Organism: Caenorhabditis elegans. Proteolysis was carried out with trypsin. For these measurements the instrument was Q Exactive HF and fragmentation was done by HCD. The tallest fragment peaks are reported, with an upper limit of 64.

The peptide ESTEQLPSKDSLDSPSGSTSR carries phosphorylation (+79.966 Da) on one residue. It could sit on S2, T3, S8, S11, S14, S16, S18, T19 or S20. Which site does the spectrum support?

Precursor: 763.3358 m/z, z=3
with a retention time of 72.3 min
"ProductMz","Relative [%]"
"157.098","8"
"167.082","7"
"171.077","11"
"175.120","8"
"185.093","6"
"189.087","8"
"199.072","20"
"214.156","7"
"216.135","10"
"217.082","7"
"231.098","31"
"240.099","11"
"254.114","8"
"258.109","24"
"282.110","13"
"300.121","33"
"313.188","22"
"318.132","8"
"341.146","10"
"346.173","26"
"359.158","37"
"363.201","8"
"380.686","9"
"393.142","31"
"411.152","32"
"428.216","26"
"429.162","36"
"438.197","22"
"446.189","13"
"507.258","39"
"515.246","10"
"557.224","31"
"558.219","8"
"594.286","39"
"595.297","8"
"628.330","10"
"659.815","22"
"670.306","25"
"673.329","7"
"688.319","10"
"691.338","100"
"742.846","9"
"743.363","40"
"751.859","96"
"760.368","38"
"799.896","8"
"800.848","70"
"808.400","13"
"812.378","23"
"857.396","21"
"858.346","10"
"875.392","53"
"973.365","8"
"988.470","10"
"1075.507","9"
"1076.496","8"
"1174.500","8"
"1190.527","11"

When tested against y(6) at 594.286 and y(7) at 691.338, the placement at S14 holds and the placement at S16 does not. The site that agrees with y(8) at 858.346 and y(9) at 973.365 is S14 and not S11. y(5) at 507.258, y(6) at 594.286 and y(7) at 691.338 can be matched with the modification on S14, but not with it on S18. The modification lies on S14, hence ESTEQLPSKDSLDS(+79.97)PSGSTSR.

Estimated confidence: 99%
Assigned peaks: 175.120 is y(1) +R | 363.201 is y(3) +TS | 507.258 is y(5) +GS | 594.286 is y(6) +S | 691.338 is y(7) +P | 346.173 is y(7)^2 | 858.346 is y(8) +S(+79.97) | 973.365 is y(9) +D | 800.848 is y(15)^2 | 857.396 is y(16)^2 +L | 217.082 is b(2) +ES | 318.132 is b(3) +T | 688.319 is b(6) +EQL | 673.329 is y(7)-H2O | 760.368 is y(8)-H3PO4 | 380.686 is y(8)-H3PO4^2 | 875.392 is y(9)-H3PO4 | 438.197 is y(9)-H3PO4^2 | 988.470 is y(10)-H3PO4 | 1075.507 is y(11)-H3PO4 | 1190.527 is y(12)-H3PO4 | 659.815 is y(13)-H3PO4^2 | 751.859 is y(15)-H3PO4^2 | 808.400 is y(16)-H3PO4^2 | 199.072 is b(2)-H2O | 300.121 is b(3)-H2O | 429.162 is b(4)-H2O | 557.224 is b(5)-H2O | 670.306 is b(6)-H2O | 189.087 is a(2) | 157.098 is int(PS-CO) | 167.082 is int(PS-H2O) | 185.093 is int(PS) | 216.135 is int(SK) | 231.098 is int(TE) | 240.099 is int(EQ-H2O) | 258.109 is int(EQ) | 313.188 is int(PSK) | 341.146 is int(TEQ-H2O) | 359.158 is int(TEQ) | 428.216 is int(PSKD) | 446.189 is int(STEQ) | 515.246 is int(PSKDS) | 628.330 is int(PSKDSL)